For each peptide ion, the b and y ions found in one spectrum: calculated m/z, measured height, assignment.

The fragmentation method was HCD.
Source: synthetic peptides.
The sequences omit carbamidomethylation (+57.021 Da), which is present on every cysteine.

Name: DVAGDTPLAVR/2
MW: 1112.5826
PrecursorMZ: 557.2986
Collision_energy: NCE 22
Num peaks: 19
175.119 6 y1+
215.103 100 b2+
274.187 5 y2+
278.184 2 y5++
286.140 36 b3+
328.708 1 y6++
343.161 9 b4+
345.224 5 y3+
450.251 57 y9++
458.188 9 b5+
499.785 2 y10++
555.361 46 y5+
559.236 15 b6+
656.409 21 y6+
771.436 13 y7+
828.457 47 y8+
840.410 1 b9+
899.495 70 y9+
939.478 1 b10+

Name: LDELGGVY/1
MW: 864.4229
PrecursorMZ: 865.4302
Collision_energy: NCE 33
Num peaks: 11
182.081 8 y1+
229.118 53 b2+
281.150 6 y2+
338.171 1 y3+
358.161 100 b3+
395.193 2 y4+
471.245 9 b4+
508.277 3 y5+
528.266 3 b5+
585.288 14 b6+
684.356 6 b7+

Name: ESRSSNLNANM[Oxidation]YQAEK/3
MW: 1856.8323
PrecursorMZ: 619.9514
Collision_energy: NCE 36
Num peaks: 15
147.113 28 y1+
276.155 10 y2+
347.193 33 y3+
373.183 4 b3+
475.251 18 y4+
480.231 10 b9++
547.247 5 b5+
638.314 38 y5+
661.290 100 b6+
774.374 34 b7+
785.350 18 y6+
888.417 21 b8+
899.393 17 y7+
959.454 9 b9+
970.430 12 y8+

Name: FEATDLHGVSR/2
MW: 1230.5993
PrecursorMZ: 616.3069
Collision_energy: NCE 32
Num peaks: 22
175.119 10 y1+
262.151 12 y2+
277.118 71 b2+
278.154 10 y5++
334.696 10 y6++
348.155 17 b3+
361.219 4 y3+
392.209 5 y7++
418.241 47 y4+
442.733 17 y8++
449.203 3 b4+
478.251 41 y9++
542.773 20 y10++
555.300 56 y5+
564.230 7 b5+
668.384 45 y6+
677.314 5 b6+
783.411 37 y7+
814.373 5 b7+
884.458 50 y8+
955.496 100 y9+
1084.538 15 y10+

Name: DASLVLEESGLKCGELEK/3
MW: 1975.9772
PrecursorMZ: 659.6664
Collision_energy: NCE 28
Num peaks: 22
147.113 5 y1+
187.071 23 b2+
274.103 21 b3+
276.155 3 y2+
387.187 13 b4+
389.239 4 y3+
486.256 7 b5+
560.787 8 y10++
575.304 3 y5+
625.308 11 y11++
689.830 35 y12++
728.383 1 b7+
735.334 7 y6+
746.372 100 y13++
795.906 98 y14++
852.448 31 y15++
863.429 6 y7+
895.964 54 y16++
1033.535 5 y9+
1120.567 6 y10+
1249.609 3 y11+
1378.652 1 y12+

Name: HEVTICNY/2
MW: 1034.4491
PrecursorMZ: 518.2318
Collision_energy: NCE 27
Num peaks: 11
182.081 100 y1+
267.109 25 b2+
290.658 8 b5++
296.124 33 y2+
366.177 25 b3+
370.673 7 b6++
456.155 15 y3+
467.225 63 b4+
580.309 84 b5+
740.340 45 b6+
854.383 36 b7+

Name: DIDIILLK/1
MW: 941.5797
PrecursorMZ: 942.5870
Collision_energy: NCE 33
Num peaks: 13
147.113 8 y1+
229.118 14 b2+
260.197 13 y2+
344.145 77 b3+
373.281 25 y3+
457.229 100 b4+
486.365 16 y4+
570.313 67 b5+
599.449 8 y5+
683.397 24 b6+
714.476 3 y6+
796.482 2 b7+
827.560 1 y7+

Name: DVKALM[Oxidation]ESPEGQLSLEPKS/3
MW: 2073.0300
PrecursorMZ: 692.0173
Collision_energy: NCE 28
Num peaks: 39
106.050 4 y1+
215.103 18 b2+
234.145 10 y2+
331.198 100 y3+
337.681 11 b6++
343.198 4 b3+
387.224 4 y7++
402.202 17 b7++
414.235 9 b4+
445.718 17 b8++
451.253 2 y8++
460.240 20 y4+
479.764 2 y9++
494.244 3 b9++
527.319 20 b5+
558.766 8 b10++
573.324 15 y5+
587.276 7 b11++
592.812 97 y11++
636.328 10 y12++
651.306 12 b12++
660.356 69 y6+
674.354 27 b6+
707.848 13 b13++
751.364 4 b14++
773.440 39 y7+
803.397 29 b7+
807.906 2 b15++
872.427 16 b16++
890.429 48 b8+
901.499 8 y8+
930.475 5 y17++
958.520 31 y9+
1087.563 11 y10+
1116.524 8 b10+
1173.546 4 b11+
1184.616 42 y11+
1271.648 1 y12+
1301.604 5 b12+

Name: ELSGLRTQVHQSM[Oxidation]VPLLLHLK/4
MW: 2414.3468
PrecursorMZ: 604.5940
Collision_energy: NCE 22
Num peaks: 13
243.134 20 b2+
417.284 100 y7++
495.249 20 b13+++
510.340 20 y4+
528.272 20 b14+++
623.424 40 y5+
696.070 10 y18+++
725.081 100 y19+++
736.508 20 y6+
742.370 50 b13++
791.904 100 b14++
833.561 100 y7+
896.972 20 b16++

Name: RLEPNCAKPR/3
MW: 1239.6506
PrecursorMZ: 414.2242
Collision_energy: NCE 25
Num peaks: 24
175.119 15 y1+
200.121 2 b3++
200.637 2 y3++
236.156 5 y4++
270.192 11 b2+
272.172 76 y2+
305.669 13 b5++
316.171 24 y5++
373.192 3 y6++
385.684 14 b6++
399.235 100 b3+
400.267 54 y3+
421.203 2 b7++
421.719 44 y7++
471.304 64 y4+
496.288 13 b4+
533.777 3 b9++
542.782 9 y9++
610.331 51 b5+
631.334 32 y5+
745.377 7 y6+
770.361 10 b6+
841.398 14 b7+
971.473 2 y8+